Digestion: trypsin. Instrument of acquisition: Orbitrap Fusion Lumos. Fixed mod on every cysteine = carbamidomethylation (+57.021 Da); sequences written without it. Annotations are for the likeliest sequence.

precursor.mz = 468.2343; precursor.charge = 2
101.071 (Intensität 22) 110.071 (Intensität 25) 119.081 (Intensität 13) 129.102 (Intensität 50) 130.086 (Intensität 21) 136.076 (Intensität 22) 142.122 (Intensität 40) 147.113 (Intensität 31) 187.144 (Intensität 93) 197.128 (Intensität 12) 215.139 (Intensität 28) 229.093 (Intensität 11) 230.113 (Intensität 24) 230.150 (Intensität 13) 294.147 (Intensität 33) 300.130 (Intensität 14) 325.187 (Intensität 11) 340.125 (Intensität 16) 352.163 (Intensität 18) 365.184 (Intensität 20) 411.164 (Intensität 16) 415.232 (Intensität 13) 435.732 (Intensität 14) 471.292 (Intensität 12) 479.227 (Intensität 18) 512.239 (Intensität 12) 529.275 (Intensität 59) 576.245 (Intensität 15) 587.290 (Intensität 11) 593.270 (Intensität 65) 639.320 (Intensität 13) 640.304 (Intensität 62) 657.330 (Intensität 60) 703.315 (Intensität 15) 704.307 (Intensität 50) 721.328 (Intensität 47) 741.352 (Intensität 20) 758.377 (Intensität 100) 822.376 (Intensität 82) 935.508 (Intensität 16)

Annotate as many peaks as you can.
mz,ion
147.113,y_1
294.147,y_2
365.184,y_3
479.227,y_4
593.270,y_5
721.328,y_6
822.376,y_7
215.139,b_2
129.102,y_1-H2O
130.086,y_1-NH3
230.150,y_2-CH4SO
415.232,y_4-CH4SO
529.275,y_5-CH4SO
576.245,y_5-NH3
657.330,y_6-CH4SO
704.307,y_6-NH3
758.377,y_7-CH4SO
197.128,b_2-H2O
325.187,b_3-H2O
187.144,a_2
229.093,int(NN)
230.113,int(TQ)
300.130,int(NNA)
101.071,imm. Q

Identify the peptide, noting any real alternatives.
  ITQNNAM(ox)K (confidence 99%)